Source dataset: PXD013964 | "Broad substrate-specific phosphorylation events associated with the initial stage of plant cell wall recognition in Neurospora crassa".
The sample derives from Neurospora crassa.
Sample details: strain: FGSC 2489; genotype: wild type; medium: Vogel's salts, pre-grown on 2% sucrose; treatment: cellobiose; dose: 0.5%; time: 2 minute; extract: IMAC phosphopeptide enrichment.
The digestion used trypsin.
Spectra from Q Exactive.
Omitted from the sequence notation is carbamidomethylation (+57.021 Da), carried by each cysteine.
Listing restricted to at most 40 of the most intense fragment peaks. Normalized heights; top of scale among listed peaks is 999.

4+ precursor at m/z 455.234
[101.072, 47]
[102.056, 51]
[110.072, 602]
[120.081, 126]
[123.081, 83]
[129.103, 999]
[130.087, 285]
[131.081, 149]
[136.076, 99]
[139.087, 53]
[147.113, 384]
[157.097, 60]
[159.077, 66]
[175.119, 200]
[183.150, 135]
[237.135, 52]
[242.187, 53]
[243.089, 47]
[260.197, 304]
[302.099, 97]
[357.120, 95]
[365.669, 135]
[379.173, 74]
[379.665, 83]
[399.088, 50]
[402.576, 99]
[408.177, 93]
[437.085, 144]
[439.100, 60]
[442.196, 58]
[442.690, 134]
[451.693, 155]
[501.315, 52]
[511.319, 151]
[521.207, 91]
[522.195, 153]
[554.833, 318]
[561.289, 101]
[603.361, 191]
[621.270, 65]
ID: QGTHDVHGSPLKADDIK (possible)
Peak labels: [(147.113, "y1"), (260.197, "y2"), (561.289, "y5"), (129.103, "y1-H2O"), (130.087, "y1-NH3"), (242.187, "y2-H2O"), (521.207, "b5-H2O"), (522.195, "b5-NH3"), (621.270, "b6-NH3"), (379.173, "b7-H2O++"), (379.665, "b7-NH3++"), (408.177, "b8-NH3++"), (451.693, "b9-NH3++"), (101.072, "a1"), (302.099, "internal-ADD"), (110.072, "immonium H")]